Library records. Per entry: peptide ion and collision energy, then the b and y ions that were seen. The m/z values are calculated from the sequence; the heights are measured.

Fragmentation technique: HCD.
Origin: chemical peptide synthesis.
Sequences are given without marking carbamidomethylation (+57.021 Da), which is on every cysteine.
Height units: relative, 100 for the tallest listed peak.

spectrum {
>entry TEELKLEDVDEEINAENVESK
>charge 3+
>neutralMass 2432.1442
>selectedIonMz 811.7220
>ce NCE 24
ProductMz	Intensity	label
147.113	4	y1
231.098	22	b2
234.145	17	y2
360.140	10	b3
363.187	15	y3
388.693	1	y7^2+
445.714	5	y8^2+
462.256	7	y4
473.224	7	b4
479.740	3	b8^2+
502.256	9	y9^2+
529.274	3	b9^2+
566.778	2	y10^2+
576.299	16	y5
586.788	16	b10^2+
601.319	4	b5
631.299	1	y11^2+
651.309	23	b11^2+
688.812	1	y12^2+
705.341	35	y6
714.403	6	b6
715.830	42	b12^2+
772.372	6	b13^2+
776.378	39	y7
829.394	6	b14^2+
843.446	12	b7
864.912	11	b15^2+
890.421	100	y8
916.923	1	y16^2+
929.434	2	b16^2+
958.473	11	b8
980.971	5	y17^2+
1003.505	30	y9
1035.989	6	b18^2+
1037.513	4	y18^2+
1057.541	20	b9
1100.511	1	b19^2+
1102.034	6	y19^2+
1132.548	9	y10
1144.027	1	b20^2+
1166.556	1	y20^2+
1172.568	15	b10
1261.591	3	y11
1301.611	9	b11
1376.618	3	y12
1430.653	26	b12
1543.737	3	b13
1657.780	1	b14
}

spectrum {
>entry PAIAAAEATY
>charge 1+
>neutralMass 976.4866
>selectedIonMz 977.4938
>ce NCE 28
ProductMz	Intensity	label
169.097	34	b2
182.081	1	y1
282.181	66	b3
283.129	5	y2
353.218	83	b4
354.166	3	y3
424.255	99	b5
495.293	83	b6
554.246	1	y5
624.335	100	b7
625.283	5	y6
695.372	78	b8
696.320	4	y7
796.420	31	b9
809.404	2	y8
}

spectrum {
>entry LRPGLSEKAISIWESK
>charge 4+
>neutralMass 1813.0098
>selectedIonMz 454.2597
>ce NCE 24
ProductMz	Intensity	label
147.113	4	y1
234.145	19	y2
269.179	4	b5^2+
270.192	20	b2
275.137	19	y4^2+
312.695	2	b6^2+
331.679	6	y5^2+
363.187	18	y3
375.195	1	y6^2+
377.216	1	b7^2+
384.896	4	b11^3+
424.267	6	b4
441.264	1	b8^2+
464.257	1	y12^3+
467.256	1	y8^2+
476.782	9	b9^2+
484.617	2	b13^3+
515.615	3	y14^3+
531.303	2	y9^2+
533.324	19	b10^2+
537.351	11	b5
549.267	100	y4
576.840	71	b11^2+
595.824	2	y10^2+
624.383	14	b6
633.382	28	b12^2+
639.340	14	y11^2+
662.351	8	y5
724.393	1	y13^2+
726.422	2	b13^2+
749.383	5	y6
753.425	4	b7
862.467	1	y7
881.520	1	b8
933.504	1	y8
952.557	1	b9
1152.674	1	b11
}

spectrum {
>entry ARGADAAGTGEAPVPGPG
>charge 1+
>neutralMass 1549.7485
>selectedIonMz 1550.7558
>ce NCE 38
ProductMz	Intensity	label
173.092	28	y2
228.146	8	b2
230.114	14	y3
285.167	5	b3
327.166	41	y4
356.204	4	b4
471.231	100	b5
542.268	5	b6
828.396	5	b10
957.438	24	b11
1028.476	5	b12
}